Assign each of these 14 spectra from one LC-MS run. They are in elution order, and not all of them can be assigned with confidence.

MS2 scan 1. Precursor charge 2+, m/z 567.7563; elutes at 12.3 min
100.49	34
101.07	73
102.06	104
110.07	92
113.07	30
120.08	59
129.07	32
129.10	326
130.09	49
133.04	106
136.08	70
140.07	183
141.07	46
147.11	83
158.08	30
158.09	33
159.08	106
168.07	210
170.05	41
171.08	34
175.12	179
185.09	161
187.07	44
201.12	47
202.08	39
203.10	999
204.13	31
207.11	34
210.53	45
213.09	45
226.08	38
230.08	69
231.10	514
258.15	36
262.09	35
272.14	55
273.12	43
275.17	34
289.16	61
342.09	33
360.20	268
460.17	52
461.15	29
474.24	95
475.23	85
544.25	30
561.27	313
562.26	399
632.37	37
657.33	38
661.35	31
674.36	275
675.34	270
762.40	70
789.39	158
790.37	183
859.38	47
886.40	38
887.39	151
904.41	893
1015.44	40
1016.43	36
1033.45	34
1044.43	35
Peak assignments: 102.06 imm(E); 158.09 y_1-NH3; 159.08 int. N[Deamidated]A-CO; 175.12 y_1; 187.07 int. N[Deamidated]A; 201.12 int. LS; 202.08 int. ND-CO; 203.10 a_2; 213.09 b_2-H2O; 230.08 int. ND; 231.10 b_2; 272.14 y_2-NH3; 273.12 y_5-NH3²⁺; 289.16 y_2; 360.20 y_3; 460.17 b_4; 475.23 y_4; 544.25 y_5-H2O; 562.26 y_5; 657.33 y_6-H2O; 675.34 y_6; 790.37 y_7; 886.40 y_8-H2O; 887.39 y_8-NH3; 904.41 y_8; 1015.44 y_9-H2O; 1016.43 y_9-NH3; 1033.45 y_9
Call: TENDLSN[Deamidated]ANR [0.85]; alternatively TEN[Deamidated]DLSNANR [0.10]
The fragments leave the site open.
Molecular formula: C43H71N15O21 | Bond coverage: 9 of 9 | Observed mass: 1133.498 Da

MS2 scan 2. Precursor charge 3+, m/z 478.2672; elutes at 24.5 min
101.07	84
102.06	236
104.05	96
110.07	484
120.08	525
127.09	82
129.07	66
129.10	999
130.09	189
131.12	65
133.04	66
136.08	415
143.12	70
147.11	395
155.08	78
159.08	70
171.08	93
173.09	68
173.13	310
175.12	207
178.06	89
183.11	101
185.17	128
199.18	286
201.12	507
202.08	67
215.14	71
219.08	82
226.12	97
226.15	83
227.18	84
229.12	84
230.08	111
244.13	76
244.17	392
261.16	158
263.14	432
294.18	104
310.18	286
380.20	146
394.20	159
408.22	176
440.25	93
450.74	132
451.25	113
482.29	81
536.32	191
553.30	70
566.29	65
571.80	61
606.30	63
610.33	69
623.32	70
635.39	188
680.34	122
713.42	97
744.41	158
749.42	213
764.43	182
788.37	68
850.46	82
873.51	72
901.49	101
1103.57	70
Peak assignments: 102.06 imm(E); 104.05 imm(M); 110.07 imm(H); 120.08 imm(F); 175.12 y_1; 451.25 y_7²⁺; 536.32 y_4; 635.39 y_5; 764.43 y_6; 901.49 y_7; 1103.57 y_9
Call: KTVAMHEVFLTR as its M+1 isotope [0.90]
Molecular formula: C64H106N18O17S | Bond coverage: 6 of 11 | Observed mass: 1431.780 Da (M+1 peak)

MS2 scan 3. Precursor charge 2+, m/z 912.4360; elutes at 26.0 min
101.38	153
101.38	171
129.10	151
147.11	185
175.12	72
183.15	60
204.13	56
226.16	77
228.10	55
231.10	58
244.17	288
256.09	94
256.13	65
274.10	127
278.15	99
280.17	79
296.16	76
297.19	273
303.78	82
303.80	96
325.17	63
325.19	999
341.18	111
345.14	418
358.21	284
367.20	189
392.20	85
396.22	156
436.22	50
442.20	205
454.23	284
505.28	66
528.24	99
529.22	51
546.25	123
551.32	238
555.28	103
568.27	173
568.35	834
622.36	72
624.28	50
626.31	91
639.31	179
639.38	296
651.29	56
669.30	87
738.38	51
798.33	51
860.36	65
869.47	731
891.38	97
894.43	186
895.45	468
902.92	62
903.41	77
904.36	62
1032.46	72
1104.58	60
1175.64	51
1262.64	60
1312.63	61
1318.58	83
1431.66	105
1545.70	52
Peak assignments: 129.10 y_1-H2O; 147.11 y_1; 231.10 b_2; 278.15 y_2; 392.20 y_3; 505.28 y_4; 624.28 b_11²⁺; 902.92 prec-H2O²⁺; 903.41 prec-NH3²⁺; 1032.46 b_9; 1318.58 b_12; 1431.66 b_13; 1545.70 b_14
Call: TESDRLSQDNTALNMK as its M+1 isotope [0.90]
Molecular formula: C72H123N23O30S | Bond coverage: 7 of 15 | Observed mass: 1822.857 Da (M+1 peak)

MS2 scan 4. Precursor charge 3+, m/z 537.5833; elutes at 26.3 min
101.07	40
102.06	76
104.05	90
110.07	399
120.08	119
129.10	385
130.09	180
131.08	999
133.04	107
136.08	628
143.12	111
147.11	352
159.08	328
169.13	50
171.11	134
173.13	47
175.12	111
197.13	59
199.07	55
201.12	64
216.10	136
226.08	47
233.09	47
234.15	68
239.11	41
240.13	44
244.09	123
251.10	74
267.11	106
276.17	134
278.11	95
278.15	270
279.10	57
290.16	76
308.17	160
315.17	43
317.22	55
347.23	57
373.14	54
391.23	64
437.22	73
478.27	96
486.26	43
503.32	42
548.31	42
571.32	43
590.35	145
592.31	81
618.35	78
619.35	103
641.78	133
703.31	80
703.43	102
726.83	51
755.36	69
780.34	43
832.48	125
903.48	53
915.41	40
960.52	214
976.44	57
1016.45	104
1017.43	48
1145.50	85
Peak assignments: 102.06 imm(E); 104.05 imm(M); 110.07 imm(H); 129.10 y_1-H2O; 130.09 y_1-NH3; 131.08 a_2; 133.04 imm(C(cam)); 136.08 imm(Y); 143.12 int. GI-CO; 147.11 y_1; 159.08 b_2; 171.11 int. GI; 173.13 int. SI-CO; 201.12 int. SI; 216.10 b_3; 239.11 int. HE-CO; 267.11 int. HE; 278.11 int. YN; 278.15 y_2; 308.17 int. GIH; 315.17 int. NSI; 391.23 y_3; 437.22 int. GIHE; 478.27 y_4; 592.31 y_5; 641.78 y_10²⁺; 726.83 y_12²⁺; 915.41 y_7; 1016.45 y_8; 1145.50 y_9
Call: SAGIHETC[Carbamidomethyl]YNSIMK [0.99]
Molecular formula: C67H107N19O23S2 | Bond coverage: 11 of 13 | Observed mass: 1609.728 Da | Peptide ends: one end was not made by the enzyme

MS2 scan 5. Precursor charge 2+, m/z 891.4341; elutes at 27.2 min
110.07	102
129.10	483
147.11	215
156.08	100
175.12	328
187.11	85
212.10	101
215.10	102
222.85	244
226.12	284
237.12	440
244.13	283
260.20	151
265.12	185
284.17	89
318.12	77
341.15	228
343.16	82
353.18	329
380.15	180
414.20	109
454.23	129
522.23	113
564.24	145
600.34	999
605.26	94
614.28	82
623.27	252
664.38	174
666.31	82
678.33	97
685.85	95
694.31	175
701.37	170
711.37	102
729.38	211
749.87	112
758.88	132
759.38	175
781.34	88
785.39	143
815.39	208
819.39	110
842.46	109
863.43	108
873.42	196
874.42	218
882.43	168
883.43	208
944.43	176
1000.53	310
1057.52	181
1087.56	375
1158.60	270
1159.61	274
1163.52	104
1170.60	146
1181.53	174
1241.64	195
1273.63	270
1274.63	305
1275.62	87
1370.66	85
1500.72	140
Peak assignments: 129.10 y_1-H2O; 147.11 y_1; 212.10 int. PN; 237.12 a_2; 244.13 int. DK; 260.20 y_2; 265.12 b_2; 341.15 int. EPN; 380.15 b_3; 454.23 int. IEPN; 600.34 y_5; 605.26 b_5-H2O; 623.27 b_5; 666.31 a_6; 694.31 b_6; 701.37 y_13²⁺; 711.37 y_6-H2O; 729.38 y_6; 749.87 y_14-H2O²⁺; 758.88 y_14²⁺; 759.38 y_14²⁺ M+1; 781.34 b_7; 842.46 y_7; 882.43 prec-NH3²⁺; 1000.53 y_9; 1087.56 y_10; 1158.60 y_11; 1159.61 y_11 M+1; 1163.52 b_11-H2O; 1181.53 b_11; 1273.63 y_12; 1274.63 y_12 M+1
Call: TYDKDASGTIEPNELK as its M+1 isotope [0.99]
Molecular formula: C76H121N19O30 | Bond coverage: 11 of 15 | Observed mass: 1780.854 Da (M+1 peak)

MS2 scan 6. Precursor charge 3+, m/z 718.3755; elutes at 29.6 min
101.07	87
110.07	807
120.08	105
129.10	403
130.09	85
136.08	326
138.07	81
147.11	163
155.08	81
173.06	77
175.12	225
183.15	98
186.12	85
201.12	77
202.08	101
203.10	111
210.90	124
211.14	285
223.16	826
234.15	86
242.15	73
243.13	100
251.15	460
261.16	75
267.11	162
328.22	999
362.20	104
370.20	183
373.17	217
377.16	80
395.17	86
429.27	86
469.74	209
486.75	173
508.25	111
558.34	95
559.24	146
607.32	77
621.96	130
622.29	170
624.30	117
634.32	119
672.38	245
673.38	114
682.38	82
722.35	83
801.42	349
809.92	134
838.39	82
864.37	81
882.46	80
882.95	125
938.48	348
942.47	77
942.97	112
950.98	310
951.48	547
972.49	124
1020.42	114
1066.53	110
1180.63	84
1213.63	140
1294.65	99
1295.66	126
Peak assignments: 101.07 imm(Q); 110.07 imm(H); 175.12 y_1; 223.16 a_2; 242.15 int. QL; 251.15 b_2; 267.11 int. HE; 370.20 b_3-H2O; 377.16 int. HEQ-H2O; 395.17 int. HEQ; 469.74 y_8²⁺; 486.75 b_8²⁺; 508.25 int. IHEQ; 558.34 y_5; 607.32 b_10²⁺; 634.32 y_16³⁺; 672.38 y_6; 801.42 y_7; 882.46 y_15²⁺; 882.95 y_15²⁺ M+1; 938.48 y_8; 942.47 y_16-NH3²⁺; 942.97 y_16-NH3²⁺ M+1; 950.98 y_16²⁺; 951.48 y_16²⁺ M+1; 972.49 b_8; 1066.53 y_9; 1213.63 b_10; 1294.65 y_11; 1295.66 y_11 M+1
Call: HIHEQLVDLQHENAALQR as its M+2 isotope [0.99]
Molecular formula: C92H147N31O29 | Bond coverage: 10 of 17 | Observed mass: 2152.105 Da (M+2 peak)

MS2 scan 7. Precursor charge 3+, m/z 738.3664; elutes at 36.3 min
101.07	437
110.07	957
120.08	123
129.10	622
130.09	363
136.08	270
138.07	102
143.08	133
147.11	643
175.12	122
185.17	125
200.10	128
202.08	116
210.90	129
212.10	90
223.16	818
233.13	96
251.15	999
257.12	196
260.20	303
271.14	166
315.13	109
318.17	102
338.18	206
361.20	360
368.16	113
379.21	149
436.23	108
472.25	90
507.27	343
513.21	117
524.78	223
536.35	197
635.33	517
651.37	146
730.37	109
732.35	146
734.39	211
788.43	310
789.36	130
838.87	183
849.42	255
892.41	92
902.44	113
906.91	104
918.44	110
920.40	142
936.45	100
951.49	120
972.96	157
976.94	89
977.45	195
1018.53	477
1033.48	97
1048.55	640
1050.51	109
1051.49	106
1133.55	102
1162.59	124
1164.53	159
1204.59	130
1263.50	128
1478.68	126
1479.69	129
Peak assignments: 101.07 imm(Q); 120.08 imm(F); 129.10 y_1-H2O; 130.09 y_1-NH3; 147.11 y_1; 260.20 y_2; 472.25 b_4; 730.37 y_6-NH3; 732.35 prec-NH3³⁺; 902.44 b_7; 1033.48 y_9-NH3; 1050.51 y_9; 1162.59 b_9
Call: MLVQM[Oxidation]WPFLGDMVC[Carbamidomethyl]DILK as its M+1 isotope [0.20]; alternatively MLVQMW[Oxidation]PFLGDMVC[Carbamidomethyl]DILK as its M+1 isotope [0.05]
The fragments leave the site open.
Observed mass: 2212.077 Da (M+1 peak)

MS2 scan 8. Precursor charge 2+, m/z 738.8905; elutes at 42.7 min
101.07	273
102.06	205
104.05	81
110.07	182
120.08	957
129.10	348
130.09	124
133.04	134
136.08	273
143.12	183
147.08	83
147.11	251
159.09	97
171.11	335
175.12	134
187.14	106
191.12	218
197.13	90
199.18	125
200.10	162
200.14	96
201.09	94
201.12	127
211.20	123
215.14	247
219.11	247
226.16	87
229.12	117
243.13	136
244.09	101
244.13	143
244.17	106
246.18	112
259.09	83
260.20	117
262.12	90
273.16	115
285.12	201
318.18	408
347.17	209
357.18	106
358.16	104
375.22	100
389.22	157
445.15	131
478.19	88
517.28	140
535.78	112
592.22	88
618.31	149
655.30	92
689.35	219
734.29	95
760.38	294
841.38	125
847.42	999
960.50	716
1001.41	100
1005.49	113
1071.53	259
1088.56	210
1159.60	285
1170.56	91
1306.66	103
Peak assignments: 101.07 imm(Q); 102.06 imm(E); 120.08 imm(F); 129.10 y_1-H2O; 130.09 y_1-NH3; 143.12 a_2; 147.11 y_1; 171.11 b_2; 191.12 int. AF-CO; 200.10 int. AQ; 201.12 int. LS; 219.11 int. AF; 229.12 int. EV; 244.09 int. NE; 246.18 y_2; 259.09 int. EE; 318.18 b_3; 347.17 int. FAQ; 358.16 int. EEV; 375.22 y_3; 389.22 b_4; 517.28 b_5; 535.78 y_10-H2O²⁺; 618.31 y_5; 689.35 y_6; 760.38 y_7; 847.42 y_8; 960.50 y_9; 1071.53 y_10-NH3; 1088.56 y_10; 1159.60 y_11; 1306.66 y_12
Call: VAFAQLSAANEEVK [0.99]
Molecular formula: C65H105N17O22 | Bond coverage: 11 of 13 | Observed mass: 1475.766 Da | Peptide ends: one end was not made by the enzyme

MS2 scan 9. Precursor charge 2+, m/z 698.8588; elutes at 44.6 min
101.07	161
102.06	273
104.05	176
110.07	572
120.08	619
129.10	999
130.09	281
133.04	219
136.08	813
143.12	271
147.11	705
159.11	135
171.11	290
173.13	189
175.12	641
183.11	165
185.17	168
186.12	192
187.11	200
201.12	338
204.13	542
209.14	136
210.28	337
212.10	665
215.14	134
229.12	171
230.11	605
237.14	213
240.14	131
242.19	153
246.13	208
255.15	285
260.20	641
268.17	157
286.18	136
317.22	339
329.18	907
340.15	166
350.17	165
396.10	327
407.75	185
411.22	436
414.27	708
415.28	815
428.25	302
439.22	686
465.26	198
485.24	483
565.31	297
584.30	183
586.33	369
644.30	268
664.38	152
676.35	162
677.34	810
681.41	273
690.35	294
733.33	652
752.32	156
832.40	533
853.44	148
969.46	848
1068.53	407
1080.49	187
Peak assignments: 102.06 imm(E); 110.07 imm(H); 129.10 y_1-H2O; 130.09 y_1-NH3; 147.11 y_1; 186.12 y_2-H2O; 187.11 y_2-NH3; 204.13 y_2; 212.10 b_2-H2O; 230.11 b_2; 317.22 y_3; 329.18 b_3; 428.25 b_4; 485.24 y_9²⁺; 565.31 b_5; 584.30 y_11²⁺; 664.38 b_6; 690.35 prec-NH3²⁺; 733.33 y_7; 832.40 y_8; 969.46 y_9; 1068.53 y_10; 1080.49 b_10
Call: [Carbamyl]-SVVVHVGEDDLGK [0.90]
Molecular formula: C59H97N17O22 | Bond coverage: 8 of 12 | Observed mass: 1395.703 Da

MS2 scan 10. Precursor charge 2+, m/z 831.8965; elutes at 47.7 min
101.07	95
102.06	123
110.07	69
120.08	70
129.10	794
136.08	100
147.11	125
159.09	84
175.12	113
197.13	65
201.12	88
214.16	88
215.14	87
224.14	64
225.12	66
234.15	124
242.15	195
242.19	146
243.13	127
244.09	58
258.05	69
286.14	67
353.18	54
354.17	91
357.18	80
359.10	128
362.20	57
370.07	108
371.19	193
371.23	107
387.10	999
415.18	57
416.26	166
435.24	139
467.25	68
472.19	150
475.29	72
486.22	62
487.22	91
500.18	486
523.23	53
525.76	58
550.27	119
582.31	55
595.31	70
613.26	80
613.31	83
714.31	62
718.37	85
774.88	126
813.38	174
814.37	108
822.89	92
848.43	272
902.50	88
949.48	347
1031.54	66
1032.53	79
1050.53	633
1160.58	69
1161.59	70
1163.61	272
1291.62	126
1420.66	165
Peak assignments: 101.07 imm(Q); 102.06 imm(E); 129.10 y_1-H2O; 147.11 y_1; 197.13 int. LT-H2O; 214.16 int. QL-CO; 215.14 int. LT; 225.12 int. EL-H2O; 242.15 int. QL; 243.13 int. EL; 258.05 b_2; 357.18 int. QLD; 359.10 a_3; 370.07 b_3-NH3; 387.10 b_3; 435.24 y_3; 472.19 a_4; 500.18 b_4; 525.76 y_9²⁺; 550.27 y_4; 582.31 y_10²⁺; 613.26 b_5; 714.31 b_6; 822.89 prec-H2O²⁺; 848.43 y_7; 949.48 y_8; 1050.53 y_9; 1163.61 y_10
Call: C[Carbamidomethyl]N[Ammonia-loss]ELLTTGQLDC[Carbamidomethyl]KK [0.75]
Observed mass: 1661.778 Da

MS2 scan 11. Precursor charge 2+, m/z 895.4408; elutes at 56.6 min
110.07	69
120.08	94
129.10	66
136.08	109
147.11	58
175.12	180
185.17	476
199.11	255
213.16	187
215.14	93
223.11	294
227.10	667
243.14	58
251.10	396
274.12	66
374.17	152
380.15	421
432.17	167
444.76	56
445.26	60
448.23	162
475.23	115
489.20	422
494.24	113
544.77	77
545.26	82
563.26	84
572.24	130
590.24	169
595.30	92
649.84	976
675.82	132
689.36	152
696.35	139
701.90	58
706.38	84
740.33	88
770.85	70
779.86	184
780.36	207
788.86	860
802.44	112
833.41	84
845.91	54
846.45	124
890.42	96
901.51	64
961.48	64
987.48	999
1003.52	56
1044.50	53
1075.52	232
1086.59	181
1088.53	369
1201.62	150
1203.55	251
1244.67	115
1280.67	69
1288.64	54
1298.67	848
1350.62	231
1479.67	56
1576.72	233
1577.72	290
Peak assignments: 110.07 imm(H); 120.08 imm(F); 175.12 y_1; 185.17 a_2; 199.11 int. TP; 213.16 b_2; 227.10 int. PE; 374.17 int. PEF; 448.23 y_3; 489.20 int. PEFD; 494.24 y_8²⁺; 544.77 y_9²⁺; 545.26 y_9²⁺ M+1; 590.24 int. PEFDT; 595.30 y_4; 675.82 y_11²⁺; 696.35 y_5; 740.33 y_12²⁺; 779.86 y_13-H2O²⁺; 780.36 y_13-H2O²⁺ M+1; 788.86 y_13²⁺; 833.41 y_6; 890.42 y_7; 987.48 y_8; 1075.52 b_10-H2O; 1088.53 y_9; 1203.55 y_10; 1350.62 y_11; 1479.67 y_12; 1576.72 y_13; 1577.72 y_13 M+1
Call: VIPEFDTPGHTFSWR as its M+1 isotope [0.99]
Molecular formula: C84H117N21O23 | Bond coverage: 12 of 14 | Observed mass: 1788.867 Da (M+1 peak)

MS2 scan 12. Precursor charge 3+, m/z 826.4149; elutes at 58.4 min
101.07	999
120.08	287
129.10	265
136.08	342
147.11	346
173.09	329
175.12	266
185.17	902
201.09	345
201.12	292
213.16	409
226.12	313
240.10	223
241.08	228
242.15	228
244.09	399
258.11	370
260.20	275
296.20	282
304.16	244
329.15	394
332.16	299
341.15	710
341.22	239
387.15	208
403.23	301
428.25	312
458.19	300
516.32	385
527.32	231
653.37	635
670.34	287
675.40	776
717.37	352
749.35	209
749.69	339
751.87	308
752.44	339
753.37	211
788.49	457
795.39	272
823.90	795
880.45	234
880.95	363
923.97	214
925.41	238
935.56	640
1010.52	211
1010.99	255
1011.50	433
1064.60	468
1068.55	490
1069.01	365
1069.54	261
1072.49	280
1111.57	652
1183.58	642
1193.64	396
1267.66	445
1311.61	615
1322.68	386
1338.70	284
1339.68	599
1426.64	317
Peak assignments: 101.07 imm(Q); 136.08 imm(Y); 175.12 y_1; 185.17 a_2; 213.16 b_2; 304.16 y_2; 329.15 int. GVDG; 341.22 b_3; 403.23 y_3; 516.32 y_4; 653.37 y_5; 670.34 y_12²⁺; 751.87 y_13²⁺; 752.44 y_6; 795.39 y_14²⁺; 823.90 y_15²⁺; 880.45 y_16²⁺; 880.95 y_16²⁺ M+1; 923.97 y_17²⁺; 1010.99 y_19²⁺; 1011.50 y_19²⁺ M+1; 1183.58 y_10; 1339.68 y_12
Call: VLQDSSSLGSYGVDGC[Carbamidomethyl]VVHLVER as its M+1 isotope [0.99]
Molecular formula: C105H170N30O37S | Bond coverage: 16 of 22 | Observed mass: 2476.223 Da (M+1 peak)

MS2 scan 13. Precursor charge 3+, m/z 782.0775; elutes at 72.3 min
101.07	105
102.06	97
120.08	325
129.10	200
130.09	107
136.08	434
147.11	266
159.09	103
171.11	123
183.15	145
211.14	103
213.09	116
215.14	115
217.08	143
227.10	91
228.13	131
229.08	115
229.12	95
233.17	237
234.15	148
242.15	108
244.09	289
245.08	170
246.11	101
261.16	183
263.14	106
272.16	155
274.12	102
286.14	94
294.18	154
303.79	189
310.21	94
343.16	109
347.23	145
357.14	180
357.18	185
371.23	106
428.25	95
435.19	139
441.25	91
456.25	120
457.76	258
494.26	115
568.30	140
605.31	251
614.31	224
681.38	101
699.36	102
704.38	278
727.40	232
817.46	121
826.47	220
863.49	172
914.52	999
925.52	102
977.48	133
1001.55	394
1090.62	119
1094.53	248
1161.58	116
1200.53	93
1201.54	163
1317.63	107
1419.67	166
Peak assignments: 102.06 imm(E); 129.10 y_1-H2O; 130.09 y_1-NH3; 147.11 y_1; 171.11 b_2; 183.15 int. PI-CO; 211.14 int. PI; 228.13 b_3; 229.12 int. EV; 234.15 y_2; 244.09 int. GGE; 272.16 int. SAL; 286.14 int. GEV; 310.21 int. PIV; 343.16 int. GGEV; 347.23 y_3; 357.18 b_4; 371.23 int. VSAL; 428.25 a_5; 456.25 b_5; 457.76 y_8²⁺; 568.30 int. PIVEE; 605.31 y_5; 614.31 b_7; 681.38 int. PIVEEL; 704.38 y_6; 727.40 b_8; 817.46 y_7; 826.47 b_9; 914.52 y_8; 1001.55 y_9; 1161.58 y_10; 1419.67 y_13
Call: LGGEVSALVVGSNC[Carbamidomethyl]SPIVEELSK [0.75]
Observed mass: 2343.211 Da

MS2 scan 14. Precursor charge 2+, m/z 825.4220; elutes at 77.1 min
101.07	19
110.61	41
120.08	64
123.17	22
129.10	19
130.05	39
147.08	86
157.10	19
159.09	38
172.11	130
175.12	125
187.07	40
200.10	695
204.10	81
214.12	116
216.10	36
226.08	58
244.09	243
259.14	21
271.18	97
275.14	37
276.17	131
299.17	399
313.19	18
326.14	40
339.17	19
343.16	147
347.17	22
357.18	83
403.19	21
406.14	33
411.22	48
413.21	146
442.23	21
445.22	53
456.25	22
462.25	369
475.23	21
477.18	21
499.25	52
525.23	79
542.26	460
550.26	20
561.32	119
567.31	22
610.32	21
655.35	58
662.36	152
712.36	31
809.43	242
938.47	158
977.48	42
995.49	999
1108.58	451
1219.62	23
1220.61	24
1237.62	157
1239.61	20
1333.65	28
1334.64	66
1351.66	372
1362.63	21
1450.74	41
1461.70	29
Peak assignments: 120.08 imm(F); 159.09 imm(W); 172.11 a_2; 175.12 y_1; 187.07 int. GE; 200.10 b_2; 214.12 int. VN; 216.10 int. NE-CO; 226.08 int. NE-H2O; 244.09 int. NE; 259.14 y_2-NH3; 271.18 a_3; 276.17 y_2; 299.17 b_3; 313.19 int. VVN; 339.17 int. NEL-H2O; 343.16 int. VNE; 357.18 int. NEL; 413.21 b_4; 442.23 int. VVNE; 445.22 y_3-NH3; 456.25 int. VNEL; 462.25 y_3; 525.23 b_5-NH3; 542.26 b_5; 561.32 y_4; 655.35 b_6; 662.36 y_5; 712.36 b_7; 809.43 y_6; 938.47 y_7; 977.48 y_8-H2O; 995.49 y_8; 1108.58 y_9; 1219.62 y_10-H2O; 1220.61 y_10-H2O M+1; 1237.62 y_10; 1333.65 y_11-H2O; 1334.64 y_11-NH3; 1351.66 y_11; 1450.74 y_12
Call: [Carbamyl]-GVVNELGEFTVWTR [0.90]
Molecular formula: C74H112N20O23 | Bond coverage: 12 of 13 | Observed mass: 1648.829 Da

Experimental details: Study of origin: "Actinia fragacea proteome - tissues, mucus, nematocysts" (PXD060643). The sample under study is from Actinia fragacea. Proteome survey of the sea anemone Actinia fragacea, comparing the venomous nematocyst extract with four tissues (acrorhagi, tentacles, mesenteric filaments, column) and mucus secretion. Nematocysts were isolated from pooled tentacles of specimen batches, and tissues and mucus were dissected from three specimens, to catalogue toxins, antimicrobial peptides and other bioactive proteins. Digestion: trypsin. Which instrument and fragmentation? Q Exactive HF and HCD.